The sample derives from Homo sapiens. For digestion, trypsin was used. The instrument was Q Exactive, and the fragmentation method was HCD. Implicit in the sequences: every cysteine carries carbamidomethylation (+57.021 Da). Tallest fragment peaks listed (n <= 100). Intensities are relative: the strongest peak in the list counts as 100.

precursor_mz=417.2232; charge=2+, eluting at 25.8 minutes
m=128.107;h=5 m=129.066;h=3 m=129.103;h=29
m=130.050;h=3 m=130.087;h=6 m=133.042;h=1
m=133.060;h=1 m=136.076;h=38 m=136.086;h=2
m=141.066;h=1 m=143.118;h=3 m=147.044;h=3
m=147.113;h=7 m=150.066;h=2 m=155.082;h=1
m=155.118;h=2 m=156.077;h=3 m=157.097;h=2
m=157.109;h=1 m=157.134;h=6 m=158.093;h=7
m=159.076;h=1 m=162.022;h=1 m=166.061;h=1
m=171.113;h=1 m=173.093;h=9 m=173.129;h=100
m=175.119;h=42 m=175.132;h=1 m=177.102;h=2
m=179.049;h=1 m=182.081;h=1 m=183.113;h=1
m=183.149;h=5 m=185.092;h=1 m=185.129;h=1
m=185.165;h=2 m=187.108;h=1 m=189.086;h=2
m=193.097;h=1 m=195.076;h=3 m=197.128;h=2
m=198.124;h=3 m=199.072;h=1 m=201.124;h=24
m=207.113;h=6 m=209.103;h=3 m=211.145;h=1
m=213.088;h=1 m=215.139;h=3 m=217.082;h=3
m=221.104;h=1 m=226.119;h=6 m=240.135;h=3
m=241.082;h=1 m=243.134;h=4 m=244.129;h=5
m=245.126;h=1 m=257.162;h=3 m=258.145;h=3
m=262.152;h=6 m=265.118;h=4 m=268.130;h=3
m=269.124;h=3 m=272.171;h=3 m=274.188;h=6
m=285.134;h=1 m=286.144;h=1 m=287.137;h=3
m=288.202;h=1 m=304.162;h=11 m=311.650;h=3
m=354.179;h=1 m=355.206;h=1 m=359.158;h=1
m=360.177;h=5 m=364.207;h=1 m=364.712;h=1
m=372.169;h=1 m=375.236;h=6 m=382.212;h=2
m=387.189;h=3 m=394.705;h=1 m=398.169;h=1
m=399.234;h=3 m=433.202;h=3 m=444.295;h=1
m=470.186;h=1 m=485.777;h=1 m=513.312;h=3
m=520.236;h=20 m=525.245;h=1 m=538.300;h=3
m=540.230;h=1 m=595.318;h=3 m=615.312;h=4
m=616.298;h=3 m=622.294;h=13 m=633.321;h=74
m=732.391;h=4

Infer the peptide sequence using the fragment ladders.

The precursor sits at m/z 417.2232 with charge 2+, so the neutral mass is 832.432 Da.

y ladder (C-terminus first), start = water + proton (19.018):
y1 175.119: +156.101 = R
y2 304.162: +129.043 = E
y3 433.202: +129.040 = E
y4 520.236: +87.034 = S
y5 633.321: +113.085 = L/I
y6 732.391: +99.070 = V
Step from the last y ion to MH+: 101.05 = T

The matched peptide reads TVLSEER and has a calculated mass of 832.429 Da. Telling L from I takes more than these masses.

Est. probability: 0.99
Peak identities: a(2) 173.129, y(5) 633.321, y(1) 175.119, b(2) 201.124, y(4) 520.236, y(2) 304.162, y(1)-NH3 158.093, y(5)-H2O 615.312, y(6) 732.391, y(2)-NH3 287.137, y(3) 433.202, y(5)-NH3 616.298, internal SE 217.082, internal SE-CO 189.086, b(2)-H2O 183.113, y(1)-H2O 157.109, internal SE-H2O 199.072